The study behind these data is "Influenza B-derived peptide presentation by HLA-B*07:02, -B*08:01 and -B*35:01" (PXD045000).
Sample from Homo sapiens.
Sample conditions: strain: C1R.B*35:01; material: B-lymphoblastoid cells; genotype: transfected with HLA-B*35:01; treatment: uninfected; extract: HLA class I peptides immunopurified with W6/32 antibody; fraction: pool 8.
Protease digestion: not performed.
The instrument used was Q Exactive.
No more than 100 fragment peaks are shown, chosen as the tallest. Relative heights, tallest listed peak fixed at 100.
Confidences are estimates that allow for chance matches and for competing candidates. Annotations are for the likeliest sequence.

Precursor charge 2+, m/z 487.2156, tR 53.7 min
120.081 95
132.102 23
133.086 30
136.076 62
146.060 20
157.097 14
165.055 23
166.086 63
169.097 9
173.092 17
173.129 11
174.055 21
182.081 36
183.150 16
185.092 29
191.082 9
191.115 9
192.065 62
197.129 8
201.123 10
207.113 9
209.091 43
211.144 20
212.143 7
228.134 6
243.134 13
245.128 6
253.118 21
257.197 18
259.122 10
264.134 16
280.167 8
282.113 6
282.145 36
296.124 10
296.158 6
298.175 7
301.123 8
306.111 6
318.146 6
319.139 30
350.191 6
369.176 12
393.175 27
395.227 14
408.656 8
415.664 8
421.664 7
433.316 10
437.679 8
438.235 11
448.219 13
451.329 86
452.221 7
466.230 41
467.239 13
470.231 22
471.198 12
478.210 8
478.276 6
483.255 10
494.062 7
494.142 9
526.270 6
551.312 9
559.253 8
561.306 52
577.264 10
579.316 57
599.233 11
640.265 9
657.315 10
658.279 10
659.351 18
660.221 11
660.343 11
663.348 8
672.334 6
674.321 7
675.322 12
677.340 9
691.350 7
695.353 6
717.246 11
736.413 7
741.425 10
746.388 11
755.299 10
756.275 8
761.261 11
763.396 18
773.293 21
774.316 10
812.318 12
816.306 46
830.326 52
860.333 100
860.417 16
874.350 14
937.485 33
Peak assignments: 136.076 -> imm(Y); 182.081 -> y1; 191.082 -> b2-H2O; 192.065 -> b2-NH3; 209.091 -> b2; 296.124 -> b3; 393.175 -> b4; 478.210 -> precursor-H2O^2+; 559.253 -> b6-H2O; 577.264 -> b6
Top candidate: [-17.0265]-QPSPSPQSY
Assignment confidence: likely, 65%
Lower-ranked matches: none close
Observed mass: 972.417 Da